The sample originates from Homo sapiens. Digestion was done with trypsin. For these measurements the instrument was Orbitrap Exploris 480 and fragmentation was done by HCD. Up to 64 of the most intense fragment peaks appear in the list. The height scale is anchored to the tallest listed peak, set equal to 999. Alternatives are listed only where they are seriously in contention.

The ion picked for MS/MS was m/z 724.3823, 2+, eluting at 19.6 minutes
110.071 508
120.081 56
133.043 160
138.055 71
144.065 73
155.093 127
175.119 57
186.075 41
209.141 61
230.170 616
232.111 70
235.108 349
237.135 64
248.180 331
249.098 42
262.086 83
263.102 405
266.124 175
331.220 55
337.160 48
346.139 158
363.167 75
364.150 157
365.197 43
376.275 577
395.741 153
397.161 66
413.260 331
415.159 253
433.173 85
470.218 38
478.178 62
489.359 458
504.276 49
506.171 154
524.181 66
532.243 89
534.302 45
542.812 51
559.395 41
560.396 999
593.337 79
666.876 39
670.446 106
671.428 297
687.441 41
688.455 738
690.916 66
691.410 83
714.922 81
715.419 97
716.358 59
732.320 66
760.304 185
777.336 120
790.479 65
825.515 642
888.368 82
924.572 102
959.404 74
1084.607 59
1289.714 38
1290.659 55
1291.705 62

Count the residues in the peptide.
10 residues in total.

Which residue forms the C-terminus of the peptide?
Lysine [K].

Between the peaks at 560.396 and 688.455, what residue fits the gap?
Spacing 128.059 -> glutamine (Q), residue mass 128.059.

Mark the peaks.
mz,ion
376.28,y1
489.36,y2
560.40,y3
688.46,y4
825.52,y5
413.26,y5++
1084.61,y7
542.81,y7++
593.34,y8++
263.10,b2
364.15,b3
524.18,b4
760.30,b6
888.37,b7
959.40,b8
670.45,y4-H2O
671.43,y4-NH3
534.30,y7-NH3++
346.14,b3-H2O
506.17,b4-H2O
235.11,a2
209.14,VH-CO internal
237.14,VH internal
262.09,TC(+57.02) internal
266.12,HQ internal
337.16,HQA internal
110.07,imm. H
120.08,imm. F
133.04,imm. C(cam)
230.17,intact tag

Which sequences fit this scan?
DFTC(+57.02)VHQALK(+229.16)
ID confidence: high, 99%

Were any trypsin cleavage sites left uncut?
It has none.

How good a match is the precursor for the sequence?
Using the theoretical m/z of 724.3819, one obtains an error of +0.6 ppm.

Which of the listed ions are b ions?
b2, b3, b4, b6, b7 and b8.